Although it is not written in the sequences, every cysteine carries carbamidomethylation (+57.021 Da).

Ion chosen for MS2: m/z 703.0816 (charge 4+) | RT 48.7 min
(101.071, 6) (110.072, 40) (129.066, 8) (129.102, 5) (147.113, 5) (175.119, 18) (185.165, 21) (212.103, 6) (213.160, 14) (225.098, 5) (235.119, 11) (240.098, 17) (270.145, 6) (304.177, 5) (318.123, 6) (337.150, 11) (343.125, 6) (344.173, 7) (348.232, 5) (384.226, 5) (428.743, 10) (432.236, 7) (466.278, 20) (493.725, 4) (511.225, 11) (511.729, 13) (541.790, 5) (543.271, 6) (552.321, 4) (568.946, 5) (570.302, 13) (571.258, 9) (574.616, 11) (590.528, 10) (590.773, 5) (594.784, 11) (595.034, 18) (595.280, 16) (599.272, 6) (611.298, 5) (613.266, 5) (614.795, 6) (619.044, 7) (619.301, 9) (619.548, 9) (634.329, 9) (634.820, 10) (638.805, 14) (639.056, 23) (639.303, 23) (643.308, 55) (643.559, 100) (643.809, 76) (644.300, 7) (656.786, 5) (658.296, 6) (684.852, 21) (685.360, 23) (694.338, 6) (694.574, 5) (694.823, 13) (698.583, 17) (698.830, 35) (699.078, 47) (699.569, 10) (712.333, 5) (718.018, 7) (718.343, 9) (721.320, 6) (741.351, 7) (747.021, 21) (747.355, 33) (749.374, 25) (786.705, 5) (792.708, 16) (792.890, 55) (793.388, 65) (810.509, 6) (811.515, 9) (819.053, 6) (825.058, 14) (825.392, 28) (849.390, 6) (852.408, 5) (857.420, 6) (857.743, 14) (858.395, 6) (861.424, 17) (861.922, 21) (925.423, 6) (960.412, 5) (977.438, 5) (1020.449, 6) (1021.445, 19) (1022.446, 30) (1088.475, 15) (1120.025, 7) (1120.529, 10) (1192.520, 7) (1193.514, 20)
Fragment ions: Q immonium = 101.071, H immonium = 110.072, y1 = 175.119, a2 = 212.103, b2 = 240.098, b3 = 337.150, y7(2+) = 428.743, y4 = 466.278, y9(2+) = 541.790, a5 = 543.271, y10(2+) = 570.302, b5 = 571.258, y15(3+) = 574.616, b11(2+) = 613.266, y22(4+) = 619.044, y11(2+) = 634.329, y23(4+) = 643.308, y23(4+)+i = 643.559, y23(4+)+2i = 643.809, b12(2+) = 656.786, b6 = 658.296, y12(2+) = 684.852, p-18(4+) = 698.583, p-17(4+) = 698.830, p-17(4+)+i = 699.078, y19(3+) = 718.018, y20(3+) = 747.021, y20(3+)+i = 747.355, y13(2+) = 749.374, y21(3+) = 792.708, y14(2+) = 792.890, y14(2+)+i = 793.388, y22(3+) = 825.058, y22(3+)+i = 825.392, y15-18(2+) = 852.408, y15(2+) = 861.424, y15(2+)+i = 861.922, b9 = 960.412, b10 = 1088.475, y20(2+) = 1120.025, y20(2+)+i = 1120.529
Ranked matches:
#1 [Gln->pyro-Glu]-QQPPHSSSQQHSETQGPEFSRPPPR (confidence 0.99)
Bonds covered: 16 of 24; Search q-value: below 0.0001; Source protein: Ubiquinone biosynthesis protein COQ9, mitochondrial (Coq9, Q8K1Z0); Precursor neutral mass: 2808.297 Da; Order taken from the database: Q1-Q2, S7-Q9, P17-E18, F19-R21

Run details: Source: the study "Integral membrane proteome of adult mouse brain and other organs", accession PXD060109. Derived from Mus musculus. Sample conditions: genotype: wild type; material: skeletal muscle; extract: integral membrane fraction (carbonate-extracted); time: adult. Digestion was done with trypsin.